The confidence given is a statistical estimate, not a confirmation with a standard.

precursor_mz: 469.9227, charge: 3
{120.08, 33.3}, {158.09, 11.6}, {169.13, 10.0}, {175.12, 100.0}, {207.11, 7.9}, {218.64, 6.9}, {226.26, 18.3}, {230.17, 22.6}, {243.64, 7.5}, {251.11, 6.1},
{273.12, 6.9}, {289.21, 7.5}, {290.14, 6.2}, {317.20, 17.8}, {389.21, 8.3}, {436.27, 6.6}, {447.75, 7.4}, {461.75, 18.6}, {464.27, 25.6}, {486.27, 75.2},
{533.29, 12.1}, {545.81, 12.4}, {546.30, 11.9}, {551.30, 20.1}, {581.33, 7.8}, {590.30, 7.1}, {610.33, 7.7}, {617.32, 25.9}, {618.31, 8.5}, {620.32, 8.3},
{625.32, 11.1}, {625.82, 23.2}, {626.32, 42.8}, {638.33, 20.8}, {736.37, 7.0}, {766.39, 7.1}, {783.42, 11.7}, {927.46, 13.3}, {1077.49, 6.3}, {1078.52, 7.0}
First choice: [TMT6plex]-SFSSQRPVDR (confidence 0.99)
PTMs: a TMT 6/10/11-plex tag on the N-terminus; Chemical formula: C57[13C]4H99N18[15N]O19; Calculated monoisotopic mass: 1406.7469 Da; Matched intensity: 68%; Backbone bonds with an ion: 9 of 9; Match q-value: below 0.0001; Source protein: Protein PRRC2C (PRRC2C, Q9Y520); Species: Homo sapiens
Peak labels:
immonium F 120.08
y1-NH3 158.09
y1 175.12
intact tag 230.17
y4^2+ 243.64
y2-NH3 273.12
a1 289.21
y2 290.14
b1 317.20
y3 389.21
a2 436.27
b6^2+ 461.75
b2 464.27
y4 486.27
b3-H2O 533.29
b3 551.30
a4 610.33
b9^2+ 617.32
b4-H2O 620.32
b4 638.33
b5 766.39
y8-NH3 927.46

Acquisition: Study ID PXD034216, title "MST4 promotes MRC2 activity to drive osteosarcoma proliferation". The sample derives from Homo sapiens. Conditions of this sample: strain: SaOS-2; material: osteosarcoma cells; tmt mix: MST4 overexpression and empty vector control, three replicates each. Proteolytic enzyme: trypsin. MS/MS on Orbitrap Fusion, fragmentation by HCD.